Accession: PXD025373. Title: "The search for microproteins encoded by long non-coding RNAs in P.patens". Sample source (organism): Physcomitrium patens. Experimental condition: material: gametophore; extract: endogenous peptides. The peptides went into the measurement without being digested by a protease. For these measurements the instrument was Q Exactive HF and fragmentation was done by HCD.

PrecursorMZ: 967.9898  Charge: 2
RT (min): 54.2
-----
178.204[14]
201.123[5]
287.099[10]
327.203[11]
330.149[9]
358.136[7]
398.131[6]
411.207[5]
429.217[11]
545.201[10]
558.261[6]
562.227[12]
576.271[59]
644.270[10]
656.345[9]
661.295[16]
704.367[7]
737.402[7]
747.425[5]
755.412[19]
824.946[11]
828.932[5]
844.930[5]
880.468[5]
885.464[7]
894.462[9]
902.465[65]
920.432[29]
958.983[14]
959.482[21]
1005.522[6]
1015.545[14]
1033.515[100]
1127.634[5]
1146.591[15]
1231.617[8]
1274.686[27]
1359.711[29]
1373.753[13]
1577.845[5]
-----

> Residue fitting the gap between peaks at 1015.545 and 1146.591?
The interval measures 131.046 and matches methionine (M), residue mass 131.040.

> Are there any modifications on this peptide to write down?
No modification to report.

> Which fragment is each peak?
576.271 -> y5; 704.367 -> y6 +K; 902.465 -> y8 +PT; 1015.545 -> y9 +I; 1146.591 -> y10 +M; 1274.686 -> y11 +K; 1373.753 -> y12 +V; 1577.845 -> y14 +GF; 824.946 -> y15++ +A; 287.099 -> b3 +NGD; 358.136 -> b4 +A; 562.227 -> b6 +GF; 661.295 -> b7 +V; 920.432 -> b9 +KM; 1033.515 -> b10 +I; 1231.617 -> b12 +PT; 1359.711 -> b13 +K; 844.930 -> b16++ +PMT; 894.462 -> b17++ +V; 558.261 -> y5-H2O; 398.131 -> b5-NH3; 545.201 -> b6-NH3; 644.270 -> b7-NH3; 885.464 -> b17-H2O++; 1005.522 -> a10; 958.983 -> parent-H2O++; 959.482 -> parent-NH3++; 201.123 -> int. TV; 327.203 -> int. PTK; 330.149 -> int. PMT; 429.217 -> int. PMTV; 656.345 -> int. PTKPMT

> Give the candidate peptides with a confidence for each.
NGDAGFVKMIPTKPMTVE - very high